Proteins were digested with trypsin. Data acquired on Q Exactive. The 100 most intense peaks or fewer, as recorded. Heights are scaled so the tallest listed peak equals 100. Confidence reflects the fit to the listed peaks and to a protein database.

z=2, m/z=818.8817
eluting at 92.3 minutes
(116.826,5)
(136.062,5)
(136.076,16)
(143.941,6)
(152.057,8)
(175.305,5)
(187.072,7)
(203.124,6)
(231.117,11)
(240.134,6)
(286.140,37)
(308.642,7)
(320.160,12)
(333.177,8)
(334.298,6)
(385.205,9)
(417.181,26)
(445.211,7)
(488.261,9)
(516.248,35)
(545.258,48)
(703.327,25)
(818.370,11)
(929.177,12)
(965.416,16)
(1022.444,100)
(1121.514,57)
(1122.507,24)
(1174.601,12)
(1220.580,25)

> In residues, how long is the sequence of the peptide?
Length: 16 residues.

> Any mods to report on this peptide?
The answer is no.

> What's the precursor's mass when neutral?
1635.749 Da = 2 × (m/z − 1.00728).

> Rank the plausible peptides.
ADVMVVGFDGTPDGEK
Est. probability: 99%

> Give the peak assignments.
| m/z | ion |
|---|---|
| 187.072 | b2 |
| 203.124 | internal VM-CO |
| 231.117 | internal VM |
| 286.140 | b3 |
| 333.177 | y3 |
| 417.181 | b4 |
| 445.211 | internal DVMV |
| 516.248 | b5 |
| 545.258 | y5 |
| 703.327 | y7 |
| 965.416 | y9 |
| 1022.444 | y10 |
| 1121.514 | y11 |
| 1220.580 | y12 |